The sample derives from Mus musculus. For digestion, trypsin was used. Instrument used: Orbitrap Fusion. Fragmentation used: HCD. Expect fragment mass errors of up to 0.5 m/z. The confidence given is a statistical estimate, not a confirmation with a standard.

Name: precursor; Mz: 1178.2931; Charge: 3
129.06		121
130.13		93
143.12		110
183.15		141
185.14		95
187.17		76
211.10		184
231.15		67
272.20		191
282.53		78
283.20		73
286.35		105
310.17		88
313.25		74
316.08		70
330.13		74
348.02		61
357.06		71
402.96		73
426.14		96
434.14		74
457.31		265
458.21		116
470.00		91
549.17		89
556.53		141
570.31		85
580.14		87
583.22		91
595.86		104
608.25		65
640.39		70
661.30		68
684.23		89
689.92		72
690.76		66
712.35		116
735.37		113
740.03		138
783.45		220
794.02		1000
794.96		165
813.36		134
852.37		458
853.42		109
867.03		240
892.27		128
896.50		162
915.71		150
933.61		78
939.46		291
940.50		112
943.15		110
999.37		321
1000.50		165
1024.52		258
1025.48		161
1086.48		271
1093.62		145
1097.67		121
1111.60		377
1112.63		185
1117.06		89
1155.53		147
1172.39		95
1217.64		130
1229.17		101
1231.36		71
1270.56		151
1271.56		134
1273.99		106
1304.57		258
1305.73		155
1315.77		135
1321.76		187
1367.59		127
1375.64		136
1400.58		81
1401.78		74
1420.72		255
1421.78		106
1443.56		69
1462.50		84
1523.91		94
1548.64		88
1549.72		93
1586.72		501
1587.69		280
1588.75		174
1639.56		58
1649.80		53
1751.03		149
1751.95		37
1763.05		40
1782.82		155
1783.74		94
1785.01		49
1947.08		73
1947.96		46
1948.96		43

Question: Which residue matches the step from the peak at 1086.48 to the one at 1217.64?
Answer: They sit 131.16 apart, and that matches methionine (M) (residue mass 131.04).

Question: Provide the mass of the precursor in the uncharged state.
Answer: Neutral mass: 3531.857 Da; formula: (m/z − 1.00728) × 3.

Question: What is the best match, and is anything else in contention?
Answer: RQANISLLQSPLVGATTPVPGQSMFSPANIGQPR (confidence 99%)

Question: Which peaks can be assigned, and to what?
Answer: y2 272.20, y4 457.31, y5 570.31, y6 684.23, y8 852.37, y9 939.46, y10 1086.48, y11 1217.64, y12 1304.57, y15 1586.72, y15(2+) 794.02, y17 1782.82, y17(2+) 892.27, y27(2+) 1375.64, b2(2+) 143.12, b5 583.22, b7 783.45, b8 896.50, b9 1024.52, b10 1111.60, b10(2+) 556.53, b12 1321.76, b12(2+) 661.30, b13 1420.72, b16 1649.80, b17 1751.03, b19 1947.08, y18-H2O(2+) 933.61, y22-H2O(2+) 1097.67, b10-H2O 1093.62, b17-H2O(2+) 867.03, b18-H2O(2+) 915.71, a1 129.06, precursor-H2O(3+) 1172.39, y8 M+1 853.42, y9 M+1 940.50, b9 M+1 1025.48, b10 M+1 1112.63, y12 M+1 1305.73, b13 M+1 1421.78, y15 M+1 1587.69, b17 M+1 1751.95, y17 M+1 1783.74, b19 M+1 1947.96

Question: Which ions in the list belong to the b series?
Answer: b2, b5, b7, b8, b9, b10, b12, b13, b16, b17 and b19.